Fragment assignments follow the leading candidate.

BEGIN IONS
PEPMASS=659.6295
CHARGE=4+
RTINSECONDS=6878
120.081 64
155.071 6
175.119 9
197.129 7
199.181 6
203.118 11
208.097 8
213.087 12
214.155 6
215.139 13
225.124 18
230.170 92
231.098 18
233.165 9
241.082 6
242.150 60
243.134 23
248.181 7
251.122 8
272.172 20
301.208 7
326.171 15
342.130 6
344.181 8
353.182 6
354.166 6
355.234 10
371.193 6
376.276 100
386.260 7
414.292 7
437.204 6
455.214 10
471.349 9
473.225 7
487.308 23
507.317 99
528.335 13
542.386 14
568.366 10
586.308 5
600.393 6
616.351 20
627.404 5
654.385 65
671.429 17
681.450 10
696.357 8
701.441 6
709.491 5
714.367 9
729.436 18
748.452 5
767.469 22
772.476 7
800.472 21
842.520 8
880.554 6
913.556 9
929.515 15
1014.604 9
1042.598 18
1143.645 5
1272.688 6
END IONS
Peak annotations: 376.276 -> y_1 | 507.317 -> y_2 | 654.385 -> y_3 | 767.469 -> y_4 | 880.554 -> y_5 | 748.452 -> y_8^2 | 242.150 -> b_2 | 355.234 -> b_3 | 714.367 -> b_6 | 225.124 -> b_2-NH3 | 696.357 -> b_6-H2O | 214.155 -> a_2 | 213.087 -> internal ET-H2O | 215.139 -> internal LE-CO | 231.098 -> internal ET | 243.134 -> internal LE | 326.171 -> internal LET-H2O | 344.181 -> internal LET | 353.182 -> internal QLE-H2O | 371.193 -> internal QLE | 471.349 -> internal LK[+229.1629] | 473.225 -> internal LETE | 487.308 -> internal K[+229.1629]E | 542.386 -> internal ALK[+229.1629] | 600.393 -> internal LK[+229.1629]E | 616.351 -> internal K[+229.1629]EE | 671.429 -> internal EALK[+229.1629] | 729.436 -> internal LK[+229.1629]EE | 120.081 -> Imm-F | 230.170 -> whole tag
Peptide matches:
  LQLETEIEALK[+229.1629]EELLFMK[+229.1629]: 99%
Modified residues: a TMT 6/10/11-plex tag on K11 and a TMT 6/10/11-plex tag on K18; Monoisotopic mass: 2634.4960 Da; Bonds covered: 9 of 17; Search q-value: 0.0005; Precursor neutral mass: 2634.489 Da

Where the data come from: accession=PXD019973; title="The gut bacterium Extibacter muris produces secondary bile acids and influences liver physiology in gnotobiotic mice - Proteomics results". The sample was sourced from Mus musculus. Sample details: material: liver. Protein digestion was performed with trypsin. Note that the instrument was Q Exactive HF.